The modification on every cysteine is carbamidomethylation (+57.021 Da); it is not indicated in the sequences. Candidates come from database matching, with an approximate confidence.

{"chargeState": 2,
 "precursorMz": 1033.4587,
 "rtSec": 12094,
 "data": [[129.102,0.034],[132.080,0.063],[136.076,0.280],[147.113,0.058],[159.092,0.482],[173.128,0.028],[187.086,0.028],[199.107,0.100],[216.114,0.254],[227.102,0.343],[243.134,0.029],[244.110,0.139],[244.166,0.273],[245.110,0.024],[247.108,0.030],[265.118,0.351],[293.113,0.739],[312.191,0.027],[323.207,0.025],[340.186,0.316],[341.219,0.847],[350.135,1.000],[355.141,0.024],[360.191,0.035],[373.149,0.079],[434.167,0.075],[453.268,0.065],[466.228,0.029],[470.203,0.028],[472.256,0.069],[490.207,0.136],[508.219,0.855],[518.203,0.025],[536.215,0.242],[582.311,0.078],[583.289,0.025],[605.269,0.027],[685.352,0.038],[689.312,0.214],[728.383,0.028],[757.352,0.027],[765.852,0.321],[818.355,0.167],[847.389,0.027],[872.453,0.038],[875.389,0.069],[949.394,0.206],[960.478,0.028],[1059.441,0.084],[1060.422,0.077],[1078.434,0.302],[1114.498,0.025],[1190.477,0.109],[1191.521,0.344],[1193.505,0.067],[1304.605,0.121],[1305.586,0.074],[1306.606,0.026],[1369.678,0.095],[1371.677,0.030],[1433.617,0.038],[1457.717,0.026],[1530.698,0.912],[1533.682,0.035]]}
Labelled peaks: y(1)-H2O (129.102); imm Y (136.076); y(1) (147.113); imm W (159.092); internal PE-CO (199.107); internal GW-CO (216.114); internal PE (227.102); internal EL (243.134); internal GW (244.110); y(2) (244.166); a(2) (265.118); b(2) (293.113); y(3)-H2O (323.207); internal PEL (340.186); y(3) (341.219); b(3) (350.135); internal EGW-H2O (355.141); internal EGW (373.149); internal PELL (453.268); internal EGWP (470.203); y(4) (472.256); a(4) (508.219); b(4)-H2O (518.203); b(4) (536.215); internal PELLE (582.311); y(6) (689.312); y(13)++ (765.852); y(7) (818.355); b(7) (875.389); y(8) (949.394); y(9)-H2O (1060.422); y(9) (1078.434); y(10) (1191.521); y(11) (1304.605); y(13) (1530.698)
Leading candidate: YEGWPELLEMEGCMPPK
Chance of being right: 99%
Mods: only the fixed ones
Formula: C92H136N20O28S3
Calculated monoisotopic mass: 2064.8995 Da
Matched intensity: 88%
Backbone bonds with an ion: 13 of 16
Species: Homo sapiens
Residues whose order the peaks leave open: Y1-E2, P5-E6, G12-C13

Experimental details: The sample is from Homo sapiens. Sample conditions: material: colorectal tissue, microdissected cells (FFPE); clinical group: adenoma. Proteins were subjected to digestion with trypsin. Ion dissociation was performed by HCD.